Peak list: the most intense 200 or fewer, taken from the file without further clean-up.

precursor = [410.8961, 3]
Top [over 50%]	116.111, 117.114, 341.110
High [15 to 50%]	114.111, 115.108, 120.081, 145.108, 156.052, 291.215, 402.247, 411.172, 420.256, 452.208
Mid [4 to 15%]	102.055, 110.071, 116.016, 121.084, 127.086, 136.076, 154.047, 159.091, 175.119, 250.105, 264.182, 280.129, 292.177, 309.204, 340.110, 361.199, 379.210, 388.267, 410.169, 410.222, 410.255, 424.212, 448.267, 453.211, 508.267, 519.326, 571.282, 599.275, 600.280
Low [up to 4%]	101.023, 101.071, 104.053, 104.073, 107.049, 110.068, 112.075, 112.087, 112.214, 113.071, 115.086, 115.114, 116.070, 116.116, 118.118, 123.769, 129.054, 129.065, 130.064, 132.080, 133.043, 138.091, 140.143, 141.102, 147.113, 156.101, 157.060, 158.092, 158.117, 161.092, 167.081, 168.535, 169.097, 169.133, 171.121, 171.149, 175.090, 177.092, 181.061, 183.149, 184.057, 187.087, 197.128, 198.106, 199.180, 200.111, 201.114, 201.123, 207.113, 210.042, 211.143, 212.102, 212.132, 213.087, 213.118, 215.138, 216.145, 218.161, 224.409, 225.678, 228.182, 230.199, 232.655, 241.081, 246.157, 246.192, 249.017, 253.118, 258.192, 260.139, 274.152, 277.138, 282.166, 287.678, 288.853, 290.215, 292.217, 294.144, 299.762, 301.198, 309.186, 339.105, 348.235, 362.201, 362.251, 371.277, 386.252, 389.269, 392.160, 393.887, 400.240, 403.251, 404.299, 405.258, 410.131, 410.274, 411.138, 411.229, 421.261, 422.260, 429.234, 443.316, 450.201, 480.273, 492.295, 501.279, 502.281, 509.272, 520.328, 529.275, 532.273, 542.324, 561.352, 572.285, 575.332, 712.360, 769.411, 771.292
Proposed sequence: (itraq4)-FC(cam)FLVEK(itraq4) - 0.99
Modified residues: an iTRAQ 4-plex tag on the N-terminus, carbamidomethylation on C2 and an iTRAQ 4-plex tag on K7
Molecular formula: C53[13C]6H91N11[15N]2O13S
Error: -4.6 ppm
From protein: BAR/IMD domain-containing adapter protein 2 (Baiap2, Q8BKX1)
Peak annotations:
- 291.215: y1
- 420.256: y2
- 519.326: y3
- 292.177: b1
- 452.208: b2
- 599.275: b3
- 712.360: b4
- 402.247: y2-H2O
- 264.182: a1
- 424.212: a2
- 571.282: a3
- 102.055: E immonium
- 120.081: F immonium
- 133.043: C(cam) immonium
- 145.108: tag ion
- 114.111: reporter
- 115.108: reporter
- 115.114: reporter
- 116.111: reporter
- 116.116: reporter
- 117.114: reporter
- 118.118: reporter+i
- 121.084: F immonium+i
- 292.217: y1+i
- 403.251: y2-H2O+i
- 421.261: y2+i
- 453.211: b2+i
- 520.328: y3+i
- 572.285: a3+i
- 600.280: b3+i

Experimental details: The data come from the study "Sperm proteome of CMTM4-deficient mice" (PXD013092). Sample species: Mus musculus. Conditions of this sample: material: sperm; itraq mix: Cmtm4 knockout and wild type. The protein sample was treated with trypsin for digestion. Run on Q Exactive.